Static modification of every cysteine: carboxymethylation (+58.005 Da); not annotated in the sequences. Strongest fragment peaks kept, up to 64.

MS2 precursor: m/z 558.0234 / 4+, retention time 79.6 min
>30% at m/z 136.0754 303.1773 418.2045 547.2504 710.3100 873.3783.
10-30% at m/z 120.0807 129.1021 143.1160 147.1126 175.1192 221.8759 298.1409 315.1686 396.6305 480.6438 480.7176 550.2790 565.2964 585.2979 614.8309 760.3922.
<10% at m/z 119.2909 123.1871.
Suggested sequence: PPVSHWKPEAVQYYEDGAR
Reliability: 0.90
PTMs: none; Calculated mass: 2228.0651 Da; Precursor mass error: -0.3 ppm; Intensity explained: 70%; Backbone bonds with an ion: 8 of 18; Source protein: Serine/threonine-protein phosphatase PGAM5, mitochondrial (PGAM5, Q96HS1); Protein positions: 185-203; Taxon: Homo sapiens; Neutral mass: 2228.064 Da; Residues the ladder does not order: P1-A10, G17-A18
Peak identities:
136.0754	immonium Y
175.1192	y1
298.1409	internal PEA
303.1773	y3
418.2045	y4
547.2504	y5
565.2964	b10^2+
614.8309	b11^2+
710.3100	y6
760.3922	b13^2+
873.3783	y7

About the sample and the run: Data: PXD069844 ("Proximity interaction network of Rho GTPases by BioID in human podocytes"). The sample was taken from Homo sapiens. The sample: material: immortalized podocytes, streptavidin pulldown. The digestion used trypsin. Instrument of acquisition: Orbitrap Fusion.